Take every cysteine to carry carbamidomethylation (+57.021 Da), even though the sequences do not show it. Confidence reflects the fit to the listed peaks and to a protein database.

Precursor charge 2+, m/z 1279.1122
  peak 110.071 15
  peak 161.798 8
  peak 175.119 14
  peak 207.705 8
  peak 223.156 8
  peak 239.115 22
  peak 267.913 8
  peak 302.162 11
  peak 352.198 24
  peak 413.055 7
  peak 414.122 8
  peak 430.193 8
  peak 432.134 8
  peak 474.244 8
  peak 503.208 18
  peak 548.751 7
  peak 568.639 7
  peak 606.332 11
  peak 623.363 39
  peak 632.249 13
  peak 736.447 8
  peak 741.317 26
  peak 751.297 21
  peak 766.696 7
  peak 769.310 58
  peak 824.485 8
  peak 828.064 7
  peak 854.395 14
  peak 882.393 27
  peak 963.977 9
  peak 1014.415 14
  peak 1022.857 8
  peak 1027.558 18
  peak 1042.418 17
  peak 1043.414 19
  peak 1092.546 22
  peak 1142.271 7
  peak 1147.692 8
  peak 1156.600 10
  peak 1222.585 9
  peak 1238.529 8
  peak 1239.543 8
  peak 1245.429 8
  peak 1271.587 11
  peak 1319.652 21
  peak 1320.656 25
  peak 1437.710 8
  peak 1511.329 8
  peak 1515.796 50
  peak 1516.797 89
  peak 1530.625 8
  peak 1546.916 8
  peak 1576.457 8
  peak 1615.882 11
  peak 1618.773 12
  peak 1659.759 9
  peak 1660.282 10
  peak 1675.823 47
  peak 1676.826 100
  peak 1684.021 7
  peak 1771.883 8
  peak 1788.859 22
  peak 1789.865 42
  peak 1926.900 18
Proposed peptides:
* DSGDGVTHICPVYEGFSLPHLTR (99%)
Calculated monoisotopic mass: 2556.2067 Da; Intensity explained: 54%; Bond coverage: 11 of 22; Protein: Actin-related protein 2 (ACTR2, P61160); Protein positions: 158-180; Taxon: Homo sapiens; Precursor neutral mass: 2556.210 Da; Residues the ladder does not order: D1-G5, V6-T7, P11-V12, G15-S17, P19-T22
Peak annotations:
H immonium 110.07
y(1) 175.12
int THI 352.20
b(5)-H2O 414.12
b(5) 432.13
y(5)-NH3 606.33
y(5) 623.36
b(7) 632.25
y(6) 736.45
a(8) 741.32
b(8)-H2O 751.30
b(8) 769.31
a(9) 854.40
b(9) 882.39
y(9) 1027.56
b(10) 1042.42
b(10) iso1 1043.41
y(10) 1156.60
b(12) 1238.53
y(11) 1319.65
y(11) iso1 1320.66
y(13) 1515.80
y(13) iso1 1516.80
b(14) 1530.63
y(14) 1675.82
y(15)-NH3 1771.88

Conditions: Species sampled: Homo sapiens. Sample conditions: clinical group: histologically normal; time: adult; material: B cells; extract: basic reversed-phase peptide fractionation; method: basic reversed-phase fractionation, LTQ Orbitrap Elite; fraction: 20. Precursors were fragmented using HCD.